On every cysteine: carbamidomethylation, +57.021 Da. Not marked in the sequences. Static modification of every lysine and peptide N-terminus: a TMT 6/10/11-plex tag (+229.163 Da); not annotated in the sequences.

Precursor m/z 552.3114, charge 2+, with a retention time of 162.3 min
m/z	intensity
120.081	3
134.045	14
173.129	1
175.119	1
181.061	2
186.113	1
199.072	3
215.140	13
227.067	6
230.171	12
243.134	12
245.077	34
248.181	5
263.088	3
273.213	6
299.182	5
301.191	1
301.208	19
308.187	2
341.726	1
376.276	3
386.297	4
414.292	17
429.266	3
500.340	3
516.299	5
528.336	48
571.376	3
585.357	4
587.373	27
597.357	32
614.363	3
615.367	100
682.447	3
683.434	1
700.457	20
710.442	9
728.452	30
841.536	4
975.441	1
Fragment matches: 134.05 [y1] | 263.09 [y2] | 301.21 [b1] | 414.29 [b2] | 528.34 [b3] | 615.37 [b4] | 728.45 [b5] | 841.54 [b6] | 245.08 [y2-H2O] | 597.36 [b4-H2O] | 710.44 [b5-H2O] | 273.21 [a1] | 386.30 [a2] | 500.34 [a3] | 587.37 [a4] | 700.46 [a5] | 215.14 [LE-CO internal] | 243.13 [LE internal] | 230.17 [intact tag]
Possible peptides:
1. ALNSILED (confidence 0.99)
Modified residues: only the fixed ones
Monoisotopic mass: 1102.6073 Da
Error: +0.9 ppm
Share of listed intensity explained: 87%
Backbone bonds with an ion: 7 of 7
Species: Homo sapiens

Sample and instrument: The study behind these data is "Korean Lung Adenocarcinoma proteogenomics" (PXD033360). Taxonomy: Homo sapiens. Conditions of this sample: material: lung tissue; clinical group: never-smoker lung adenocarcinoma without EGFR or ALK alteration; extract: tryptic peptides, high-pH reversed-phase fraction, global proteome; fraction: 9. Enzyme used for proteolysis: trypsin. Spectra were acquired by HCD fragmentation; the instrument was Q Exactive.